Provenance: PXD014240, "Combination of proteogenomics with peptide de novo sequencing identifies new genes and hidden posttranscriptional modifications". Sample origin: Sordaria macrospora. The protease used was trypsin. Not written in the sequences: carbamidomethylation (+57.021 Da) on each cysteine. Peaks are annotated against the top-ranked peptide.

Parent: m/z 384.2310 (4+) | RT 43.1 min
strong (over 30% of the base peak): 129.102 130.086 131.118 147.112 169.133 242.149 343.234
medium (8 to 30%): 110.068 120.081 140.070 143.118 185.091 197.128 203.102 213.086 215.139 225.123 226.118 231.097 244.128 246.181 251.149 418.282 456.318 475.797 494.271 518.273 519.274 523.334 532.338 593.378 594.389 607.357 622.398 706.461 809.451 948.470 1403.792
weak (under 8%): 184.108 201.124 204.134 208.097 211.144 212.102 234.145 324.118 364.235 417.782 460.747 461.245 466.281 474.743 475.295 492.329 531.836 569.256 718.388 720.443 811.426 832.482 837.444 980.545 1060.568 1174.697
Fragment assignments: {"y1-H2O": 129.102, "y1-NH3": 130.086, "y1": 147.112, "internal PV-CO": 169.133, "internal PV": 197.128, "internal TE-CO": 203.102, "internal LP": 211.144, "internal TE-H2O": 213.086, "b2-NH3": 225.123, "internal TE": 231.097, "b2": 242.149, "internal DK": 244.128, "y2": 246.181, "internal LH": 251.149, "y3": 343.234, "internal LHL": 364.235, "y7^2": 417.782, "y4": 456.318, "y8^2": 475.295, "internal KLHL": 492.329, "internal DKLH": 494.271, "y9^2": 531.836, "y5": 593.378, "y6": 706.461, "b7-NH3": 811.426, "y12-NH3": 1403.792}
Suggested sequence: LQTEIDKLHLPVK
Match confidence: 99%
Modified residues: none
Share of listed intensity explained: 62%
Bonds covered: 10 of 12
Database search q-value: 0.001
Protein's organism: Sordaria macrospora
Termini: one end was not made by the enzyme
Residues whose order the peaks leave open: L1-Q2, T3-E4